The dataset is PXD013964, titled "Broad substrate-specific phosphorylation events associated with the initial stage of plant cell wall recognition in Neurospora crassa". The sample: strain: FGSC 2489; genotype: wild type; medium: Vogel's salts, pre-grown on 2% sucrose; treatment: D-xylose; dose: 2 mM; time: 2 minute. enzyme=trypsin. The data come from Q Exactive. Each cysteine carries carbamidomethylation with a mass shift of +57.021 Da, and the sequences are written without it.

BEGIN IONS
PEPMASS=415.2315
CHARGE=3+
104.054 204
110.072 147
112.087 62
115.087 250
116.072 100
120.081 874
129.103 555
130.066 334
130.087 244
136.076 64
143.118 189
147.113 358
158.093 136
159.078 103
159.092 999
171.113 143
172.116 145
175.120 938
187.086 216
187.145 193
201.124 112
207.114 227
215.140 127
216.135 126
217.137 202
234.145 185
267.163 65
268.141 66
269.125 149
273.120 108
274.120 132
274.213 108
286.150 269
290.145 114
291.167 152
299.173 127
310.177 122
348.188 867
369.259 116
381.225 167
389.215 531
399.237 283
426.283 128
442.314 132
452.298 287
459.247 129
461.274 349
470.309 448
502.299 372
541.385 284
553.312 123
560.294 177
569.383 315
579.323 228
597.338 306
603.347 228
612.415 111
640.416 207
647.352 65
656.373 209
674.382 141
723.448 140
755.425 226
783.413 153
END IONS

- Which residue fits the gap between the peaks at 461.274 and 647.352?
  The spacing comes out at 186.078. That corresponds to tryptophan (W), residue mass 186.079.

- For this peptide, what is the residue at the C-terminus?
  Lysine, i.e. K.

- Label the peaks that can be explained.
  147.113 (y1), 234.145 (y2), 291.167 (y3), 348.188 (y4), 461.274 (y5), 647.352 (y6), 286.150 (b2), 399.237 (b3), 597.338 (b5), 299.173 (b5 2+), 783.413 (b6), 129.103 (y1-H2O), 130.087 (y1-NH3), 216.135 (y2-H2O), 268.141 (b2-H2O), 269.125 (b2-NH3), 381.225 (b3-H2O), 579.323 (b5-H2O), 755.425 (a6), 112.087 (imm R-NH3), 159.092 (imm W)

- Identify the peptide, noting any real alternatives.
  ERLPTWLGGSK [99%]

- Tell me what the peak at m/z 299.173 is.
  That's b5 2+ at m/z 299.173, in other words the first 5 residues (ERLPT), charge 2+.

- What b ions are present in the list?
  b2, b3, b5 and b6.

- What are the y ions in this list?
  y1, y2, y3, y4, y5 and y6.